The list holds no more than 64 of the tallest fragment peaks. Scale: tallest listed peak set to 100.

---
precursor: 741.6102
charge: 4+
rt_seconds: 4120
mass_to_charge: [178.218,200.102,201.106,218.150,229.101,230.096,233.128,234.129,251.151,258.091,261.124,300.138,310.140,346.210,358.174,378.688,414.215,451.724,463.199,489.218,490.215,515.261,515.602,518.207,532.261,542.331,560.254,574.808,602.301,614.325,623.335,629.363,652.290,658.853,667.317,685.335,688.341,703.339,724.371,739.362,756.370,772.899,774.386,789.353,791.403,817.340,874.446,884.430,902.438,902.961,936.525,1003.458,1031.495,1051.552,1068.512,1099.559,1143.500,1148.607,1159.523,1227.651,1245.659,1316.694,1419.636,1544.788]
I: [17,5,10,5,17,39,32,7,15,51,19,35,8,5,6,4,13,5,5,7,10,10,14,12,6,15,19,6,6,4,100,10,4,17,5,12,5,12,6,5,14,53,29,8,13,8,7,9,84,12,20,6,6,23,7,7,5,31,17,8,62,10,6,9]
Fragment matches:
m/z 218.150: y2 +AK
m/z 346.210: y3 +Q
m/z 542.331: y5 +PV
m/z 629.363: y6 +S
m/z 936.525: y9 +GHL
m/z 1051.552: y10 +N[Deamidated]
m/z 1148.607: y11 +P
m/z 574.808: y11^2+
m/z 1245.659: y12 +P
m/z 623.335: y12^2+
m/z 1316.694: y13 +A
m/z 658.853: y13^2+
m/z 724.371: y14^2+ +M
m/z 1544.788: y15 +P
m/z 772.899: y15^2+
m/z 515.602: y15^3+
m/z 902.961: y17^2+ +PY
m/z 1031.495: y19^2+ +PC[Carbamidomethyl]
m/z 251.151: b2 +IH
m/z 414.215: b3 +Y
m/z 515.261: b4 +T
m/z 602.301: b5 +S
m/z 703.339: b6 +T
m/z 774.386: b7 +A
m/z 902.438: b8 +Q
m/z 451.724: b8^2+
m/z 1159.523: b10 +PC[Carbamidomethyl]
m/z 1419.636: b12 +PY
m/z 1227.651: y12-18
m/z 614.325: y12-18^2+
m/z 685.335: b6-18
m/z 756.370: b7-18
m/z 378.688: b7-18^2+
m/z 884.430: b8-18
m/z 874.446: a8
m/z 200.102: internal AQ
m/z 201.106: internal PM-28
m/z 229.101: internal PM
m/z 230.096: internal PC[Carbamidomethyl]-28
m/z 233.128: internal PY-28
m/z 258.091: internal PC[Carbamidomethyl]
m/z 261.124: internal PY
m/z 300.138: internal PMA
m/z 310.140: internal PPN[Deamidated]
m/z 358.174: internal PYP
m/z 463.199: internal YPMA
m/z 489.218: internal PYPM
m/z 518.207: internal PC[Carbamidomethyl]PY
m/z 560.254: internal PYPMA
m/z 234.129: internal PY-28 isotope
Leading candidate: IHYTSTAQPC[Carbamidomethyl]PYPMAPPN[Deamidated]GHLSPVQAK
Confidence in the match: 99%
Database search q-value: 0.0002; Neutral mass: 2962.412 Da; Order not fixed by the main ion series: I1-H2, P9-C10, P11-Y12, G19-L21, P23-V24, A26-K27

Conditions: Sample from Macaca mulatta. The sample: material: depleted plasma; health: cortical injury of primary motor cortex; time: 14 days after injury (before second infusion). For digestion, trypsin was used. The spectra come from Orbitrap Fusion Lumos, and fragmentation was by HCD.